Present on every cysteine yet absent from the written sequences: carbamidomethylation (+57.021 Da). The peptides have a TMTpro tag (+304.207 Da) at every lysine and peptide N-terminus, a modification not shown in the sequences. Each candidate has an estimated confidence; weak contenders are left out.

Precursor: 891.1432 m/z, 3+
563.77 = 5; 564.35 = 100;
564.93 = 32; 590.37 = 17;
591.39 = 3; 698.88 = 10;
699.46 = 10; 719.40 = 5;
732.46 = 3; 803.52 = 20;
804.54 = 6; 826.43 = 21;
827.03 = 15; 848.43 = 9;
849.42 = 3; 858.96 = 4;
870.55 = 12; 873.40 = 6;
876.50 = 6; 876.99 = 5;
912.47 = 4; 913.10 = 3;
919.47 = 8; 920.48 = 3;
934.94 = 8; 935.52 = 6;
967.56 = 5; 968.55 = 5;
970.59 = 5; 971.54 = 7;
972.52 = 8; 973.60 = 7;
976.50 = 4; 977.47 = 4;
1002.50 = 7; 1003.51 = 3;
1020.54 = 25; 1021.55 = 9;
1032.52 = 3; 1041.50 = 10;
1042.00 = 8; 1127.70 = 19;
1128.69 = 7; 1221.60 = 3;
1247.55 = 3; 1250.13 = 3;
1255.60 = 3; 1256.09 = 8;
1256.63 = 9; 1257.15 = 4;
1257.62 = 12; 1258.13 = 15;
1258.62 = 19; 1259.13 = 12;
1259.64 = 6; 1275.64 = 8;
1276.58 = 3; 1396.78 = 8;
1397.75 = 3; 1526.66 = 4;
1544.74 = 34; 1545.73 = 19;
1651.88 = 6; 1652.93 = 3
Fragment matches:
m/z 803.52: y5
m/z 1127.70: y8
m/z 564.35: y8(2+)
m/z 1396.78: y11
m/z 698.88: y11(2+)
m/z 1651.88: y14
m/z 826.43: y14(2+)
m/z 876.99: y15(2+)
m/z 912.47: y16(2+)
m/z 1041.50: y18(2+)
m/z 590.37: b3
m/z 719.40: b4
m/z 848.43: b5
m/z 919.47: b6
m/z 1020.54: b7
m/z 1275.64: b10
m/z 1544.74: b13
m/z 934.94: b16(2+)
m/z 1002.50: b7-H2O
m/z 1257.62: b10-H2O
m/z 804.54: y5 M+1
m/z 849.42: b5 M+1
m/z 920.48: b6 M+1
m/z 1003.51: b7-H2O M+1
m/z 1021.55: b7 M+1
m/z 1128.69: y8 M+1
m/z 1276.58: b10 M+1
m/z 1397.75: y11 M+1
m/z 1545.73: b13 M+1
m/z 1652.93: y14 M+1
Candidate peptides:
  GLDEEATPGTPGDPARPPASK 0.90
Modified residues: only the fixed ones; Molecular formula: C103[13C]14H189N27[15N]4O39; Protein match: Cytoplasmic tRNA 2-thiolation protein 1 (CTU1, Q7Z7A3); Taxon: Homo sapiens

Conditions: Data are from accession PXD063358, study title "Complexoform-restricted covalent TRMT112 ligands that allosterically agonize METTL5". The biological source of the sample is Homo sapiens. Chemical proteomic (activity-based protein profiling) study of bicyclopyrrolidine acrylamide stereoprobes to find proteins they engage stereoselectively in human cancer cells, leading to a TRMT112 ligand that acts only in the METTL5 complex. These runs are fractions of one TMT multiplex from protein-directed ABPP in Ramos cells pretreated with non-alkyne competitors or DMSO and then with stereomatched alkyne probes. Experimental condition: strain: Ramos; material: cells; extract: streptavidin enrichment of probe-labelled proteins (protein-directed ABPP); method: TMT multiplex, MS3, Orbitrap; multiplexed conditions: DMSO or competitors FWG-1A, FWG-1B, FWG-2A, FWG-2B (50 µM, 3 h) followed by alkyne probes FWG-3A, FWG-3B, FWG-4A, FWG-4B (10 µM, 1 h); fraction: 05. Proteolysis: trypsin. Fragment ions were generated by CID. MS2 resolution: low (0.5 m/z tolerance).